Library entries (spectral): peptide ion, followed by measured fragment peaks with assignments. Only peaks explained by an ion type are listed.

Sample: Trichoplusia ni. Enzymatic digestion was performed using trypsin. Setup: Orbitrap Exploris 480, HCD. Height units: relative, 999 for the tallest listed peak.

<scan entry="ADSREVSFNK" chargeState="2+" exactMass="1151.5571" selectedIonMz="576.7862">
<mz_array>120.081 129.102 130.086 147.113 243.146 244.128 261.155 373.181 391.197 408.224 430.204 475.242 483.753 495.255 541.271 542.220 559.241 567.782 568.274 630.322 658.316 717.351 723.372 727.338 745.348 864.421 892.418 978.464 989.429 1006.461</mz_array>
<intensity_array>363 999 283 428 41 166 279 49 33 41 42 119 651 74 88 41 42 37 96 99 155 59 67 101 376 290 324 89 41 242</intensity_array>
<label>"F immonium" "y1-H2O" "y1-NH3" "y1" "y2-H2O" "y2-NH3" "y2" "b7++" "y3-NH3" "y3" "b4" "y8-NH3++" "y8++" "y4" "y9++" "b5-NH3" "b5" "prec-H2O++" "prec-NH3++" "a6" "b6" "a7" "y6" "b7-H2O" "b7" "a8" "b8" "a9" "b9-NH3" "b9"</label>
</scan>
Assignment confidence: 0.99

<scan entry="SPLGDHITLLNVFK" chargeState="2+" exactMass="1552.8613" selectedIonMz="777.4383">
<mz_array>120.081 130.086 147.113 157.098 185.092 294.182 507.294 607.279 1047.594 1161.623 1256.699 1260.694</mz_array>
<intensity_array>779 693 999 556 410 789 498 461 536 882 532 793</intensity_array>
<label>"F immonium" "y1-NH3" "y1" "a2" "b2" "y2" "y4" "b6" "b10" "b11" "y11" "b12"</label>
</scan>
Assignment confidence: 0.99

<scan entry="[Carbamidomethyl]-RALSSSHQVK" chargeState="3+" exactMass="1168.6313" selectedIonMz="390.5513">
<mz_array>129.102 130.086 147.113 200.139 214.130 225.098 228.134 246.181 256.152 257.172 266.125 285.167 299.669 343.186 353.157 356.228 357.213 365.194 370.256 374.239 384.547 398.250 398.706 440.188 453.731 457.288 462.736 467.272 485.282 511.299 544.321 554.304 572.315 598.332 631.352 641.336 659.347 685.363 772.396 796.406</mz_array>
<intensity_array>999 830 731 131 110 187 101 181 557 317 416 939 195 162 212 290 439 125 364 274 229 933 483 158 104 185 919 465 589 518 222 301 394 294 410 340 963 257 178 506</intensity_array>
<label>"y1-H2O" "y1-NH3" "y1" "int(QV-CO)" "b1" "int(SH)" "int(QV)" "y2" "y4++" "a2" "int(HQ)" "b2" "y5++" "y6++" "int(SHQ)" "y3-H2O" "y3-NH3" "int(HQV)" "a3" "y3" "prec-H2O+++" "b3" "b7++" "int(SSHQ)" "b8-H2O++" "a4" "b8++" "b4-H2O" "b4" "y4" "a5" "b5-H2O" "b5" "y5" "a6" "b6-H2O" "b6" "y6" "y7" "b7"</label>
</scan>
Assignment confidence: 0.90